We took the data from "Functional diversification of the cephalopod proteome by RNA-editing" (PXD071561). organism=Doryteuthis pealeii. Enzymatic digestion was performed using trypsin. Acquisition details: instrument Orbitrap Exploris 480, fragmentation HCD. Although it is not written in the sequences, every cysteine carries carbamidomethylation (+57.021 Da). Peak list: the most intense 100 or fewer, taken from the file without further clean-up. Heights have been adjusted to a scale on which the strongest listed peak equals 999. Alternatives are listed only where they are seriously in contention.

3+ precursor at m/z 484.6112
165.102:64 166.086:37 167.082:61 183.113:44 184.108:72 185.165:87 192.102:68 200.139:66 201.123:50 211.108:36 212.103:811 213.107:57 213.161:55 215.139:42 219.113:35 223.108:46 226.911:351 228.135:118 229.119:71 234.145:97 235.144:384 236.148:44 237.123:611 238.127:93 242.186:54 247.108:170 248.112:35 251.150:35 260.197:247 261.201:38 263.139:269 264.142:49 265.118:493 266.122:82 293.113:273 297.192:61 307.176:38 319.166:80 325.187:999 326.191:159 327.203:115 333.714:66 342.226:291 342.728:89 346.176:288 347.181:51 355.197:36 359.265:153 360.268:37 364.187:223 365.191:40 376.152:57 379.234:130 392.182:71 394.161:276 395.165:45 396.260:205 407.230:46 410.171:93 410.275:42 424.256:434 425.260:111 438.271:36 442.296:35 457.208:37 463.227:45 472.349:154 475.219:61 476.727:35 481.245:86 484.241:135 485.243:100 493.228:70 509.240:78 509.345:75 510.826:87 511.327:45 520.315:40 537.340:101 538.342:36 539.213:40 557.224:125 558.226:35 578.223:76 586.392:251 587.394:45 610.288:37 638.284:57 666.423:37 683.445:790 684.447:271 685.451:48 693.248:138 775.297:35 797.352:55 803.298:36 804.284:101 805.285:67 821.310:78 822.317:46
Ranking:
  VYTYEIPNLVLK, 99%
Elemental formula: C70H110N14O19
Theoretical neutral mass: 1450.8072 Da
Intensity explained: 51%
Bonds covered: 7 of 11
Protein match: 70 kDa neurofilament protein (Q01241)
Position in protein: 547-558
Observed mass: 1450.812 Da
Residues the ladder does not order: V1-Y2, Y4-I6, L11-K12
Peaks accounted for: a2 at 235.144 | a2 M+1 at 236.148 | y2-H2O at 242.186 | y2 at 260.197 | y2 M+1 at 261.201 | b2 at 263.139 | b2 M+1 at 264.142 | internal IPN at 325.187 | internal IPN M+1 at 326.191 | internal NLV at 327.203 | y6-NH3++ at 333.714 | y6++ at 342.226 | y6++ M+1 at 342.728 | b3-H2O at 346.176 | b3-H2O M+1 at 347.181 | y3 at 359.265 | y3 M+1 at 360.268 | b3 at 364.187 | b3 M+1 at 365.191 | internal TYE-H2O at 376.152 | internal TYE at 394.161 | internal TYE M+1 at 395.165 | internal PNLV at 424.256 | internal PNLV M+1 at 425.260 | internal IPNL at 438.271 | y4 at 472.349 | b4-H2O at 509.240 | internal PNLVL at 537.340 | internal PNLVL M+1 at 538.342 | internal YTYE at 557.224 | internal YTYE M+1 at 558.226 | y5 at 586.392 | y5 M+1 at 587.394 | b5-H2O at 638.284 | y6-NH3 at 666.423 | y6 at 683.445 | y6 M+1 at 684.447 | y6 M+2 at 685.451